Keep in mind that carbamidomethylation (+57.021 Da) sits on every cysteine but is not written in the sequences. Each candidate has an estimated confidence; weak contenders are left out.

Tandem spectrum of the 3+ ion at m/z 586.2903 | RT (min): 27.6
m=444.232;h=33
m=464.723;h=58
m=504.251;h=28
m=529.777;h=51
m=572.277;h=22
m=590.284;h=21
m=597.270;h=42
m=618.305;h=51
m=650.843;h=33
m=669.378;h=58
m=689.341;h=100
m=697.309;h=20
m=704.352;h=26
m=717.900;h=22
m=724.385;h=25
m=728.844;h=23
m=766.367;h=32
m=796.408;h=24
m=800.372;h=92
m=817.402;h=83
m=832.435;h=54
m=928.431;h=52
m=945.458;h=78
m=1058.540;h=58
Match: EPTELEIQQANYHGK
Probability correct: 99%
Lower-ranked matches: none found
PTMs: none | Calculated monoisotopic mass: 1755.8428 Da | Explained intensity: 61% | Bond coverage: 6 of 14 | Source protein: Probable NAD(P)H dehydrogenase (quinone) FQR1-like 3 (At5g58800, Q9LUX9) | Taxon: Arabidopsis thaliana | Observed mass: 1755.849 Da | Order not fixed by the main ion series: E1-E4, L5-E6, N11-K15
Peak assignments:
  618.305 y5
  689.341 y6 +A
  817.402 y7 +Q
  945.458 y8 +Q
  1058.540 y9 +I
  529.777 y9(2+)
  650.843 y11(2+) +LE
  800.372 y7-NH3
  928.431 y8-NH3
  464.723 y8-NH3(2+)

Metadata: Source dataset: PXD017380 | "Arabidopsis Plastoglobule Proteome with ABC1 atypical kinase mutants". The biological material was derived from Arabidopsis thaliana. Sample conditions: strain: Col-0; time: 2.5 weeks growth; medium: soil, 16 hour photoperiod. Proteolytic enzyme: trypsin. Data were collected on Q Exactive.